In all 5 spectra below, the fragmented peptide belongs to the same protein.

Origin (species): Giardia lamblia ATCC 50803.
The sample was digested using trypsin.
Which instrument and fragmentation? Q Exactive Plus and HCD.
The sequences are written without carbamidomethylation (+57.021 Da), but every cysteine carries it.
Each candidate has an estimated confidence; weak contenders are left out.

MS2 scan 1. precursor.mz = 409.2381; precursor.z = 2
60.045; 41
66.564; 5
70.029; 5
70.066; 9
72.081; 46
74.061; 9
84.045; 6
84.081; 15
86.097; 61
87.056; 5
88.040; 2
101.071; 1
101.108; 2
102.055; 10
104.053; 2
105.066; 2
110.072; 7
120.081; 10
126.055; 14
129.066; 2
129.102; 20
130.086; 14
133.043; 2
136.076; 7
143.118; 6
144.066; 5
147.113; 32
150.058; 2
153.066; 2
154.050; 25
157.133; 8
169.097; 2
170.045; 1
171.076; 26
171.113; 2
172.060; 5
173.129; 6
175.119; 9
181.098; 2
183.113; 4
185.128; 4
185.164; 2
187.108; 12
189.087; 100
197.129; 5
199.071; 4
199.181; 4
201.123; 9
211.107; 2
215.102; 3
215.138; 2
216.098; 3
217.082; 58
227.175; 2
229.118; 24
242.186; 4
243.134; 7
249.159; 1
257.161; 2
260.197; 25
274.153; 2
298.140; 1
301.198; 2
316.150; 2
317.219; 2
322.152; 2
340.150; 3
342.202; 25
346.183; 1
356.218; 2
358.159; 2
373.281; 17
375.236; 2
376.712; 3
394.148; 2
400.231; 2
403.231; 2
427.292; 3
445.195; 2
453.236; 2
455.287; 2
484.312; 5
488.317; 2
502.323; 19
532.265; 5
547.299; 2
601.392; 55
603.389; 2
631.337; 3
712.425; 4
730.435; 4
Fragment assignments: 147.113 = y1 +K | 260.197 = y2 +L | 373.281 = y3 +L | 502.323 = y4 +E | 601.392 = y5 +V | 301.198 = y5^2 | 730.435 = y6 +E | 217.082 = b2 +SE | 316.150 = b3 +V | 445.195 = b4 +E | 129.102 = y1-H2O | 130.086 = y1-NH3 | 242.186 = y2-H2O | 484.312 = y4-H2O | 712.425 = y6-H2O | 199.071 = b2-H2O | 298.140 = b3-H2O | 60.045 = a1 | 189.087 = a2 | 400.231 = prec-H2O^2 | 199.181 = int. LL-CO | 201.123 = int. EV-CO | 211.107 = int. EV-H2O | 215.138 = int. EL-CO | 227.175 = int. LL | 229.118 = int. EV | 243.134 = int. EL | 340.150 = int. EVE-H2O | 342.202 = int. VEL | 356.218 = int. ELL | 358.159 = int. EVE | 455.287 = int. VELL | 72.081 = immonium V | 84.045 = immonium E-H2O | 84.081 = immonium K-NH3 | 86.097 = immonium L/I | 101.108 = immonium K | 102.055 = immonium E
Call: SEVELLK, almost certain, 99%

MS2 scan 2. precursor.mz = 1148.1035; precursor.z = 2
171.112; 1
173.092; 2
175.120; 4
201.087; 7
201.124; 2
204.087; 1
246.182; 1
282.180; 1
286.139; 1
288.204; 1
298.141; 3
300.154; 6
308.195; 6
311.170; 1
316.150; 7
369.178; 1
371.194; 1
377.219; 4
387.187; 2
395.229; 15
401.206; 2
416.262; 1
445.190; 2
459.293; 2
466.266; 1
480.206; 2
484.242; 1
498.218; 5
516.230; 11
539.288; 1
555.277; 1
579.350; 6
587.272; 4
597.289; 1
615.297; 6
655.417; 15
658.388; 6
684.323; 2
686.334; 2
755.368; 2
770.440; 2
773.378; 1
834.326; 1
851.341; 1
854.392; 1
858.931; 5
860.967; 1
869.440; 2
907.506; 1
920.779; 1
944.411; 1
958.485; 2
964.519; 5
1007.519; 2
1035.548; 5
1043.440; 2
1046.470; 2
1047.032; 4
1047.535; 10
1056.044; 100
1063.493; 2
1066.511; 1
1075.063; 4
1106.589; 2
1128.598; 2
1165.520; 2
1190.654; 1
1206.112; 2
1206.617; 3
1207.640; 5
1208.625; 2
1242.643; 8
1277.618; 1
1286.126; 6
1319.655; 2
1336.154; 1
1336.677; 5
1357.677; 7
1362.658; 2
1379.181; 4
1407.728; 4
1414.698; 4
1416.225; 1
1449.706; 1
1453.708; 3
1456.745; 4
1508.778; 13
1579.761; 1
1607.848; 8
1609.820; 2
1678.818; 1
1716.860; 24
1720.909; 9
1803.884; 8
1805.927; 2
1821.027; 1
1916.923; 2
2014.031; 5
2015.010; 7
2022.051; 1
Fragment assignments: 175.120 = y1 +R | 288.204 = y2 +L | 416.262 = y3 +Q | 658.388 = y5 +LE | 958.485 = y8 +NAD | 1128.598 = y10 +GL | 1242.643 = y11 +N | 1357.677 = y12 +D | 1456.745 = y13 +V | 1716.860 = y15 +PY | 858.931 = y15^2 | 1803.884 = y16 +S | 2014.031 = y18 +PL | 1007.519 = y18^2 | 1056.044 = y19^2 +P | 282.180 = b3 +ALP | 579.350 = b6 +PLS | 1047.032 = y19-H2O^2 | 1047.535 = y19-NH3^2 | 1035.548 = b10-H2O | 1206.617 = b12-H2O | 171.112 = int. GL | 201.124 = int. LS | 300.154 = int. ADL | 308.195 = int. LPP | 371.194 = int. LEQ | 395.229 = int. PPLS
Call: ALPPLSPYVDNGLNADLEQLR, almost certain, 99%

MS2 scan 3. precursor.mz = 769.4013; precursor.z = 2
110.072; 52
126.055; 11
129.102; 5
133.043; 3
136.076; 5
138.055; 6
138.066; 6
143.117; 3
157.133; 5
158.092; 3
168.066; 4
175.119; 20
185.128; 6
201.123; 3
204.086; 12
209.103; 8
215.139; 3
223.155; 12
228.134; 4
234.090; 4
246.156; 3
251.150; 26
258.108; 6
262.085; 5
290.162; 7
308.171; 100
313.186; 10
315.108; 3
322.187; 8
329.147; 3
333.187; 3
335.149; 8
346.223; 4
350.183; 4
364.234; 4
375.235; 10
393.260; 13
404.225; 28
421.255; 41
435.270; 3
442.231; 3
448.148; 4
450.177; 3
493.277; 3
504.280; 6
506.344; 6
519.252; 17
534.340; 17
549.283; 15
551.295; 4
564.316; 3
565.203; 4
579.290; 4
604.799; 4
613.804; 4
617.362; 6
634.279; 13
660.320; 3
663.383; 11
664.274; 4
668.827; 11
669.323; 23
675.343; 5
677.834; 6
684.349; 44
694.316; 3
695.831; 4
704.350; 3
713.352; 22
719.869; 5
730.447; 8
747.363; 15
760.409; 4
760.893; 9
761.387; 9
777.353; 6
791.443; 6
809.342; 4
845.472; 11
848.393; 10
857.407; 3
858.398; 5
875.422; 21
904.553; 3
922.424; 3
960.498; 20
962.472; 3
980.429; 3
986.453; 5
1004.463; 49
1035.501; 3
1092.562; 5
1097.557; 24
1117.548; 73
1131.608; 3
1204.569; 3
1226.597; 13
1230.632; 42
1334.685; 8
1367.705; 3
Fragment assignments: 175.119 = y1 +R | 246.156 = y2 +A | 333.187 = y3 +S | 404.225 = y4 +A | 519.252 = y5 +D | 634.279 = y6 +D | 747.363 = y7 +L | 875.422 = y8 +Q | 1004.463 = y9 +E | 1117.548 = y10 +L | 1230.632 = y11 +L | 684.349 = y12^2 +H | 719.869 = y13^2 +A | 308.171 = b3 +VAH | 421.255 = b4 +L | 534.340 = b5 +L | 663.383 = b6 +E | 791.443 = b7 +Q | 158.092 = y1-NH3 | 857.407 = y8-H2O | 858.398 = y8-NH3 | 986.453 = y9-H2O | 675.343 = y12-H2O^2 | 290.162 = b3-H2O | 143.117 = a2 | 393.260 = a4 | 506.344 = a5 | 760.893 = prec-NH3^2 | 209.103 = int. AH | 223.155 = int. HL-CO | 251.150 = int. HL | 258.108 = int. EQ | 322.187 = int. AHL | 364.234 = int. HLL | 435.270 = int. AHLL | 493.277 = int. HLLE | 110.072 = immonium H
Call: VAHLLEQLDDASAR, almost certain, 99%
Likely also present: IAQEHDDLLESIR (2+, m/z 769.89): 185.128 = b2 | 313.186 = b3 | 375.235 = y3 | 442.231 = b4 | 504.280 = y4 | 579.290 = b5 | 617.362 = y5 | 694.316 = b6 | 730.447 = y6 | 809.342 = b7 | 845.472 = y7 | 922.424 = b8 | 960.498 = y8 | 1097.557 = y9 | 1226.597 = y10

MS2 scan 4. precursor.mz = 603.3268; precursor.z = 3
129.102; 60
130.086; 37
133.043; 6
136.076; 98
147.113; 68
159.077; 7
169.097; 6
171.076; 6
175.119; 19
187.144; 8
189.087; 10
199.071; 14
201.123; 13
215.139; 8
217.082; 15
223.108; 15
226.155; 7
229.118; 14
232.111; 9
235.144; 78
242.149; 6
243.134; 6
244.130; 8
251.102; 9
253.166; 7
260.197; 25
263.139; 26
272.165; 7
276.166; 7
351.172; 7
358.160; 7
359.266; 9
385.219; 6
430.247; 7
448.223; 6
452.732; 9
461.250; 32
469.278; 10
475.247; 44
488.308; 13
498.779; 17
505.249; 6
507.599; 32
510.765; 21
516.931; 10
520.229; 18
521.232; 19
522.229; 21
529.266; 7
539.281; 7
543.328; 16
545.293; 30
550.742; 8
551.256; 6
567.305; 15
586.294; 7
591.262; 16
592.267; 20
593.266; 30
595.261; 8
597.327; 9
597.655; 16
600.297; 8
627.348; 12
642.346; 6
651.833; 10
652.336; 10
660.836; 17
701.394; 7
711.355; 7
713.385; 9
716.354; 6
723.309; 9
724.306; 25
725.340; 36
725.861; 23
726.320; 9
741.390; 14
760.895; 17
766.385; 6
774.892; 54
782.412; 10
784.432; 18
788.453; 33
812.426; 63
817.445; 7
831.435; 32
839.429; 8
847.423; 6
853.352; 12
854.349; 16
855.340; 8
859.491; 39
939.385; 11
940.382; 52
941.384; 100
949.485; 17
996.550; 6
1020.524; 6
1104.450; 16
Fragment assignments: 147.113 = y1 +K | 260.197 = y2 +I | 359.266 = y3 +V | 488.308 = y4 +E | 788.453 = y7 +GKD | 859.491 = y8 +A | 430.247 = y8^2 | 996.550 = y9 +H | 498.779 = y9^2 | 385.219 = b3 +IRD | 627.348 = b5 +LE | 741.390 = b6 +N | 812.426 = b7 +A | 949.485 = b8 +H | 475.247 = b8^2 | 1020.524 = b9 +A | 510.765 = b9^2 | 539.281 = b10^2 +G | 660.836 = b12^2 +KD | 774.892 = b14^2 +EV | 831.435 = b15^2 +I | 129.102 = y1-H2O | 130.086 = y1-NH3 | 760.895 = y14-H2O^2 | 839.429 = y15-NH3^2 | 253.166 = b2-NH3 | 651.833 = b12-H2O^2 | 716.354 = b13-H2O^2 | 766.385 = b14-NH3^2 | 784.432 = a7 | 597.327 = prec-H2O^3 | 597.655 = prec-NH3^3 | 358.160 = int. DLE | 652.336 = b12-H2O^2 iso1
Call: IRDLENAHAGKDEVIK, almost certain, 99%

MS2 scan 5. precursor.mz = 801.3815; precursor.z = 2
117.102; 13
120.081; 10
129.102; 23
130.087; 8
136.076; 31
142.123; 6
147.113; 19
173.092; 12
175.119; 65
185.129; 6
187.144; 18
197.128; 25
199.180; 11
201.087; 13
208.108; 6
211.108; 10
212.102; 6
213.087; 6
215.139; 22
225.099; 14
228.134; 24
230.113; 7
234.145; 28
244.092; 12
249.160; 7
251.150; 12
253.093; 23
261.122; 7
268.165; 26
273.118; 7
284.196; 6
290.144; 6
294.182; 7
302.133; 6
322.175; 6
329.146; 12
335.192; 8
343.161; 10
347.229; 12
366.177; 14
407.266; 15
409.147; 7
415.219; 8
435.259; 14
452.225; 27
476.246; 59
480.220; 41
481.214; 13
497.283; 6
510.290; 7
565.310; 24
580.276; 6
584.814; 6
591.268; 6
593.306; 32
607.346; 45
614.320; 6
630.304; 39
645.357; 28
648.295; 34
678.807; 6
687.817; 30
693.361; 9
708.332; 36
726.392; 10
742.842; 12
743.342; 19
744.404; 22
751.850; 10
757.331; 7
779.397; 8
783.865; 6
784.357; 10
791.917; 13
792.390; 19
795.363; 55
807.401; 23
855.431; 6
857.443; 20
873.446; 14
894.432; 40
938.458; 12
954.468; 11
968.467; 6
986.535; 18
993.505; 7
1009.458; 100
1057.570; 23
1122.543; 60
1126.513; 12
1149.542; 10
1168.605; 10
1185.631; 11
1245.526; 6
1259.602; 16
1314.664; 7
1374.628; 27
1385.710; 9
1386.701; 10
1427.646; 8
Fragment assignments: 175.119 = y1 +R | 290.144 = y2 +D | 476.246 = y4 +SV | 591.268 = y5 +D | 648.295 = y6 +G | 795.363 = y7 +F | 894.432 = y8 +V | 1009.458 = y9 +D | 1122.543 = y10 +L | 1259.602 = y11 +H | 630.304 = y11^2 | 1374.628 = y12 +D | 687.817 = y12^2 | 751.850 = y13^2 +Q | 228.134 = b2 +VQ | 343.161 = b3 +D | 480.220 = b4 +H | 593.306 = b5 +L | 708.332 = b6 +D | 807.401 = b7 +V | 954.468 = b8 +F | 1126.513 = b10 +GD | 1427.646 = b13 +SVD | 273.118 = y2-NH3 | 678.807 = y12-H2O^2 | 742.842 = y13-H2O^2 | 211.108 = b2-NH3 | 452.225 = a4 | 565.310 = a5 | 225.099 = int. DH-CO | 244.092 = int. QD | 251.150 = int. HL | 253.093 = int. DH | 302.133 = int. DSV | 366.177 = int. DHL | 120.081 = immonium F | 743.342 = y13-H2O^2 iso1
Call: VQDHLDVFGDSVDR, almost certain, 99%

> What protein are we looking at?
Axoneme-associated protein GASP-180 (GL50803_0016745, A8BBT5, Giardia intestinalis).

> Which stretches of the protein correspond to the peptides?
VQDHLDVFGDSVDR (21-34), ALPPLSPYVDNGLNADLEQLR (361-381), VAHLLEQLDDASAR (634-647), IRDLENAHAGKDEVIK (648-663), SEVELLK (866-872).

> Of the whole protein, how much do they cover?
72 of 1039 residues (7%).